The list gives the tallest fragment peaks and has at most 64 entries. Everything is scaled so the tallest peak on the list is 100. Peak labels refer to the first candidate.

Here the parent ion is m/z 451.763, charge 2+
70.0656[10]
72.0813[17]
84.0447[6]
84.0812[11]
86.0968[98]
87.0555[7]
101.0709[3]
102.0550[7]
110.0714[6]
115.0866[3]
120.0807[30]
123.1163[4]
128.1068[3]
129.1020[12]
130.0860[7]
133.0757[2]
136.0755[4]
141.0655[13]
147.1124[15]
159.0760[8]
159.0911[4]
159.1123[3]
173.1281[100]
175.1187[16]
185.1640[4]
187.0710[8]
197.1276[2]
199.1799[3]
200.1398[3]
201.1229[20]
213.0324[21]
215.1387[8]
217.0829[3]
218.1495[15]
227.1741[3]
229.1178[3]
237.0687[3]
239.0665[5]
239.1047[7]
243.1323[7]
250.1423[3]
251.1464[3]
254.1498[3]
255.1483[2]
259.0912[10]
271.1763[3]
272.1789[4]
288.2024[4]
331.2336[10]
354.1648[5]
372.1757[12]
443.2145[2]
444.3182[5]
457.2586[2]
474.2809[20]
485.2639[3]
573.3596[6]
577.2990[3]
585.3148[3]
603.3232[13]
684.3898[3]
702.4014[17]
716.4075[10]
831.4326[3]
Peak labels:
y(1) +K	147.1124
y(2) +A	218.1495
y(3) +L	331.2336
y(5) +LE	573.3596
y(6) +E	702.4014
b(2) +SL	201.1229
y(1)-H2O	129.1020
y(1)-NH3	130.0860
y(2)-H2O	200.1398
y(6)-H2O	684.3898
a(2)	173.1281
internal LE-CO	215.1387
internal LE	243.1323
internal ELE-H2O	354.1648
internal ELE	372.1757
imm E-H2O	84.0447
imm K-NH3	84.0812
imm L/I	86.0968
imm E	102.0550
Putative IDs:
* SLELELAK, very high
Chemical formula: C40H71N9O14
Matched intensity: 55%
Cleavages seen: 5 of 7
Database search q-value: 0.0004
Protein: Protein Aster-B isoform X1 (gramd1bb, A0A8M6YTR6)
Location: 730-737
Protein's organism: Danio rerio
Order taken from the database: S1-L2, L4-E5

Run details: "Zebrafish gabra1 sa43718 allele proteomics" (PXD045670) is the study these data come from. The sample originates from Danio rerio. Proteomics of whole brain homogenates from zebrafish larvae carrying the gabra1 sa43718 nonsense allele compared with wildtype siblings. Pools of nine brains per genotype with two biological replicates were analysed to find proteins with abnormal expression after loss of gabra1 function. Conditions of this sample: material: whole brain homogenate. Digestion was done with trypsin. These spectra were measured on Q Exactive.